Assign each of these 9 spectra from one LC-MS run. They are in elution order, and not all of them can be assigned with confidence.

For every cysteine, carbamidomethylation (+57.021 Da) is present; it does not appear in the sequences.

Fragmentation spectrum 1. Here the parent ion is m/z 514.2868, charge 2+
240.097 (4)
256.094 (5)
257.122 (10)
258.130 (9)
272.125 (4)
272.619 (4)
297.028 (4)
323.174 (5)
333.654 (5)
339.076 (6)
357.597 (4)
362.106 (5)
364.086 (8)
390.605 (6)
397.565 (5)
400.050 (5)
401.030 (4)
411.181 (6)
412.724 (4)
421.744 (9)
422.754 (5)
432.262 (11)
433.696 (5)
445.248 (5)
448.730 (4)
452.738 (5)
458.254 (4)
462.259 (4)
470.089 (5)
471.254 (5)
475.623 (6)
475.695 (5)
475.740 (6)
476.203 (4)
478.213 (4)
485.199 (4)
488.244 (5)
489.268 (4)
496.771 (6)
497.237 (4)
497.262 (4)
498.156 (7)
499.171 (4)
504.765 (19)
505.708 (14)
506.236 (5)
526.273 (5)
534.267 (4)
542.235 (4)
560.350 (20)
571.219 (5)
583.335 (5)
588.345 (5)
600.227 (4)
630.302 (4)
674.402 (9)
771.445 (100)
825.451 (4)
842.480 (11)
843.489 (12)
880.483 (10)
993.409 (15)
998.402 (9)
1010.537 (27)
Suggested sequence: NAAPNKAVSR (99%)
Monoisotopic mass: 1026.5570 Da
Observed mass: 1026.559 Da
Ion assignments:
  432.262 y4
  560.350 y5
  674.402 y6
  771.445 y7
  842.480 y8
  421.744 y8^2
  257.122 b3
  825.451 y8-NH3
  240.097 b3-NH3

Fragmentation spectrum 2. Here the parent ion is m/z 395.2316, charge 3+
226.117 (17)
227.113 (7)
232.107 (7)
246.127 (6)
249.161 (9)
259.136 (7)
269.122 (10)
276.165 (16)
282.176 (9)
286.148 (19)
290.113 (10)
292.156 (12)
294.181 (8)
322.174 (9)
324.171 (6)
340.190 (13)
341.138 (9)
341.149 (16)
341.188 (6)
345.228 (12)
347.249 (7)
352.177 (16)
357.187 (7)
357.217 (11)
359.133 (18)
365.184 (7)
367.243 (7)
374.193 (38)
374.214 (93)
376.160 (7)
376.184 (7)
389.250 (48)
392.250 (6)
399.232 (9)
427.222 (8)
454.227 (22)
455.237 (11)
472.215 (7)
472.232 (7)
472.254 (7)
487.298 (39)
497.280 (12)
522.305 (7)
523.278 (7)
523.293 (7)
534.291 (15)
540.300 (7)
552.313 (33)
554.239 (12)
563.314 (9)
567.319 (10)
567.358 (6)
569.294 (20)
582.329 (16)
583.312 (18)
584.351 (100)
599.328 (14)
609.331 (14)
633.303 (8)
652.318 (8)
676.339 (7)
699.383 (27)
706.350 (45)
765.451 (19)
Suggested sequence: KLDKDPLAQR (99%)
Monoisotopic mass: 1182.6721 Da
Observed mass: 1182.673 Da
Ion assignments:
  374.214 y3
  487.298 y4
  584.351 y5
  699.383 y6
  357.217 b3
  286.148 y2-NH3
  357.187 y3-NH3
  567.319 y5-NH3
  341.188 y6-H2O^2
  340.190 b3-NH3
  582.329 b5-H2O
  583.312 b5-NH3
  292.156 b5-NH3^2

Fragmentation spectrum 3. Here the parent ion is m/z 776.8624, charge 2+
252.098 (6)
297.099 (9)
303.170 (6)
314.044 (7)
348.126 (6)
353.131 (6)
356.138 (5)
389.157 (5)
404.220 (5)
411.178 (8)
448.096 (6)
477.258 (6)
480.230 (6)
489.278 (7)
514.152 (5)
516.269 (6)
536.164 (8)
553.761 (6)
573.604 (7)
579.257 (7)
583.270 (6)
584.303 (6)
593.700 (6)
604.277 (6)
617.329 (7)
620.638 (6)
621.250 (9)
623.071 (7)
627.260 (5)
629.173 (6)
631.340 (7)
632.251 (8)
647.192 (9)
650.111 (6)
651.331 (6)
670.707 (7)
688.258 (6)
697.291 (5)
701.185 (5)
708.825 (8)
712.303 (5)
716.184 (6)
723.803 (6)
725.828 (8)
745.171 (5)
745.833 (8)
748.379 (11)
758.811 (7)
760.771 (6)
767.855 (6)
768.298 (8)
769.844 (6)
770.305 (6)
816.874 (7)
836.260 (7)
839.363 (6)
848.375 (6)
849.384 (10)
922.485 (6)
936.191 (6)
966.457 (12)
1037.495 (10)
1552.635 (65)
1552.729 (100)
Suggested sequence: QTTGQAGDYQVEGAK (90%)
Monoisotopic mass: 1551.7165 Da
Observed mass: 1551.710 Da
Ion assignments:
  404.220 y4
  631.340 y6
  966.457 y9
  1037.495 y10
  583.270 y11^2
  303.170 a3
  767.855 prec-H2O^2
  1552.729 prec

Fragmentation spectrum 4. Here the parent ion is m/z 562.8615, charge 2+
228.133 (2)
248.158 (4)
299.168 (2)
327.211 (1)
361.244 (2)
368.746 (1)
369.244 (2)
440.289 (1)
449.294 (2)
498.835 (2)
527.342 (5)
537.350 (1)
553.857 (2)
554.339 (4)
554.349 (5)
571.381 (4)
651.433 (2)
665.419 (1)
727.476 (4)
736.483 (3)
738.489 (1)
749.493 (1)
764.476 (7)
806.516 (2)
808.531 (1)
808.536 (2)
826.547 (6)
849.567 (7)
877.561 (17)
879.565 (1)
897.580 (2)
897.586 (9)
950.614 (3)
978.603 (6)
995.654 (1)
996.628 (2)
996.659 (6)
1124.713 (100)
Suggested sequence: AGVAVRPILTK (99%)
Monoisotopic mass: 1123.7077 Da
Observed mass: 1123.708 Da
Ion assignments:
  248.158 y2
  361.244 y3
  571.381 y5
  727.476 y6
  826.547 y7
  897.586 y8
  449.294 y8^2
  996.659 y9
  498.835 y9^2
  527.342 y10^2
  228.133 b3
  299.168 b4
  554.339 b6
  764.476 b8
  877.561 b9
  978.603 b10
  808.536 y7-H2O
  879.565 y8-H2O
  440.289 y8-H2O^2
  736.483 a8
  849.567 a9
  950.614 a10
  553.857 prec-H2O^2
  554.349 prec-NH3^2
  1124.713 prec
  327.211 internal AVR

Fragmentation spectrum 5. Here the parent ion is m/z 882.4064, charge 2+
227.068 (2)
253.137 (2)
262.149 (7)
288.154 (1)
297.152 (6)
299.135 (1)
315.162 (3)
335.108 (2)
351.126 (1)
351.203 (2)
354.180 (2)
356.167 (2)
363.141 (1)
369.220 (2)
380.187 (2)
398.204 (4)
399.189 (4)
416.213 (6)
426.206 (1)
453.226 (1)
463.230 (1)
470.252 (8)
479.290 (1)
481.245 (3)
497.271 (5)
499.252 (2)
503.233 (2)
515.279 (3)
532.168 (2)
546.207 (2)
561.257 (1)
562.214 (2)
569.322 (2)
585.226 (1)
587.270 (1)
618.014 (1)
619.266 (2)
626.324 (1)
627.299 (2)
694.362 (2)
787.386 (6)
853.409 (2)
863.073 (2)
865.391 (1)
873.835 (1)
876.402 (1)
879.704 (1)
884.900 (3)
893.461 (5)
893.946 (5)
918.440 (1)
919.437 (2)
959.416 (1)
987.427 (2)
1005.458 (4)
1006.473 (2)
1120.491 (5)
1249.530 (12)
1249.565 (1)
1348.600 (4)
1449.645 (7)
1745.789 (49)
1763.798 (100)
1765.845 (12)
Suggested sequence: QSVTVEDSMSMVHASR (99%)
Monoisotopic mass: 1762.7978 Da
Observed mass: 1762.798 Da
Ion assignments:
  262.149 y2
  470.252 y4
  569.322 y5
  787.386 y7
  918.440 y8
  1005.458 y9
  503.233 y9^2
  1120.491 y10
  1249.530 y11
  1348.600 y12
  1449.645 y13
  315.162 b3
  416.213 b4
  515.279 b5
  453.226 y4-NH3
  297.152 b3-H2O
  398.204 b4-H2O
  399.189 b4-NH3
  497.271 b5-H2O
  626.324 b6-H2O
  627.299 b6-NH3
  959.416 b9-H2O
  1763.798 prec
  288.154 internal SVT
  919.437 y8 isotope

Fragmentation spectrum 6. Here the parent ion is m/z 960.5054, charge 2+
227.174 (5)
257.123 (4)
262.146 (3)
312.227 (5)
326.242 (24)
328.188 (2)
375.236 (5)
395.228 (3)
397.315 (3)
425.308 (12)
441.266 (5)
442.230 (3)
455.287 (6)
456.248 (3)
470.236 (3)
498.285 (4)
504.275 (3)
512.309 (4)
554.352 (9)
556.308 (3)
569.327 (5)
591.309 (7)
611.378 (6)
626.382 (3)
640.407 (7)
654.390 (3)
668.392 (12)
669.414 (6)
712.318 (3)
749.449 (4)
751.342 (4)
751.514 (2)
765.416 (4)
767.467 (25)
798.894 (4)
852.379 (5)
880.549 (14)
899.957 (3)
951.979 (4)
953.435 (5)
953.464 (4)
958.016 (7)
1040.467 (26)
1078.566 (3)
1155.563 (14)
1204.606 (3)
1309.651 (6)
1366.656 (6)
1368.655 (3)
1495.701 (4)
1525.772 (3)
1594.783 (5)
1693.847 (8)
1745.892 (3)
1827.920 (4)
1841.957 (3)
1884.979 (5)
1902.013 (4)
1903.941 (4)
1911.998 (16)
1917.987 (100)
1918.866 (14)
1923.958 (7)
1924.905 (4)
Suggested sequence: ILVVEGGVLSTTCSELSR (99%)
Monoisotopic mass: 1919.0034 Da
Observed mass: 1918.996 Da
Ion assignments:
  262.146 y2
  375.236 y3
  504.275 y4
  591.309 y5
  751.342 y6
  852.379 y7
  953.435 y8
  1040.467 y9
  1309.651 y12
  1366.656 y13
  1495.701 y14
  1594.783 y15
  1693.847 y16
  227.174 b2
  326.242 b3
  425.308 b4
  554.352 b5
  611.378 b6
  668.392 b7
  767.467 b8
  880.549 b9
  1745.892 b17
  749.449 b8-H2O
  397.315 a4
  951.979 prec-NH3^2
  312.227 internal LVV
  328.188 internal VVE
  441.266 internal LVVE

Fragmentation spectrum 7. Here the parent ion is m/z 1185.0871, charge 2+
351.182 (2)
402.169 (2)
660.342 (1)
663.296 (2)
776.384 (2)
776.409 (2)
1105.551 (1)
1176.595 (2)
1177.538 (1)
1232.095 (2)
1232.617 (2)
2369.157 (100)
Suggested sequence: GWNPHALPDPTPLSPEGLEWR (60%)
Observed mass: 2368.160 Da
Ion assignments:
  660.342 y5
  663.296 b6
  776.384 b7
  1176.595 prec-NH3^2
  2369.157 prec

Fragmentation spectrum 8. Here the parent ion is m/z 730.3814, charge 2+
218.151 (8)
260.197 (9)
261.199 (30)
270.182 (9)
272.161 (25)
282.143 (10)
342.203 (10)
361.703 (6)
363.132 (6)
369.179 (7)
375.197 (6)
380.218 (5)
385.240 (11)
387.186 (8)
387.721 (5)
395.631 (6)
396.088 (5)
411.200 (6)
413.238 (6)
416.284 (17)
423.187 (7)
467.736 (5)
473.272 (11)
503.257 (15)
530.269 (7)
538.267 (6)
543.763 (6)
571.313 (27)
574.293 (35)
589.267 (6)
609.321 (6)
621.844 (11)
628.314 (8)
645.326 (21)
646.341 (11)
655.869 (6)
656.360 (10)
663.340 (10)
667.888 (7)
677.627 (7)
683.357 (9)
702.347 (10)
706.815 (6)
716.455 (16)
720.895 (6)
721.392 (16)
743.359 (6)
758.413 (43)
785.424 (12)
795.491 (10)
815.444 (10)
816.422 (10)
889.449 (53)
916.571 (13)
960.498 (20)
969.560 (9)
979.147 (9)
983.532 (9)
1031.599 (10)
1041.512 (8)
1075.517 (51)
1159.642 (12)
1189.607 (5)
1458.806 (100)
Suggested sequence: SALLDAMLAANVDR (99%)
Monoisotopic mass: 1458.7501 Da
Observed mass: 1458.748 Da
Ion assignments:
  503.257 y4
  574.293 y5
  645.326 y6
  758.413 y7
  889.449 y8
  960.498 y9
  1075.517 y10
  538.267 y10^2
  272.161 b3
  385.240 b4
  571.313 b6
  702.347 b7
  815.444 b8
  628.314 y6-NH3
  342.203 internal LLD
  413.238 internal ALLD

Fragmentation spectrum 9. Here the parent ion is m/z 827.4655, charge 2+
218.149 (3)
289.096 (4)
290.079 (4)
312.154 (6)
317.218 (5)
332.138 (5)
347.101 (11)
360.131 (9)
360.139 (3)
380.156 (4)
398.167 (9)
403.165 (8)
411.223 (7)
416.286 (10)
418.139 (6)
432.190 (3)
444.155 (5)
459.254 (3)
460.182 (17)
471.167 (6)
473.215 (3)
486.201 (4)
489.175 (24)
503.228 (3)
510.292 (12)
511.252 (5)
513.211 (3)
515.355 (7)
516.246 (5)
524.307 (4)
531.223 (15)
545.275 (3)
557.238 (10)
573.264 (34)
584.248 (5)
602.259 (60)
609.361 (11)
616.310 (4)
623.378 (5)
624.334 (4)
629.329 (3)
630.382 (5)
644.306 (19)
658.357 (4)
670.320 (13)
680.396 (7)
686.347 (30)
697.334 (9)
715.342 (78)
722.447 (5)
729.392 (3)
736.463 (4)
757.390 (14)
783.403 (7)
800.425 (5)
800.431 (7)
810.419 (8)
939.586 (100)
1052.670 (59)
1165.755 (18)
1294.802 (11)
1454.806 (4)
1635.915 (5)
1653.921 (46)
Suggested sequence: AAGCELLLPVDVVVAK (99%)
Monoisotopic mass: 1652.9171 Da
Observed mass: 1652.916 Da
Ion assignments:
  218.149 y2
  317.218 y3
  416.286 y4
  515.355 y5
  630.382 y6
  939.586 y9
  1052.670 y10
  1165.755 y11
  1294.802 y12
  360.131 b4
  489.175 b5
  602.259 b6
  715.342 b7
  471.167 b5-H2O
  584.248 b6-H2O
  697.334 b7-H2O
  810.419 b8-H2O
  332.138 a4
  1653.921 prec
  289.096 internal AGC
  290.079 internal CE
  312.154 internal PVD
  347.101 internal GCE
  403.165 internal CEL
  411.223 internal PVDV
  418.139 internal AGCE
  460.182 internal GCEL
  510.292 internal PVDVV
  516.246 internal CELL
  609.361 internal PVDVVV

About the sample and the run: The biological material was derived from Caulobacter vibrioides NA1000. Conditions of this sample: strain: NA1000; material: whole cells. Proteolytic enzyme: trypsin. Recorded on timsTOF Pro.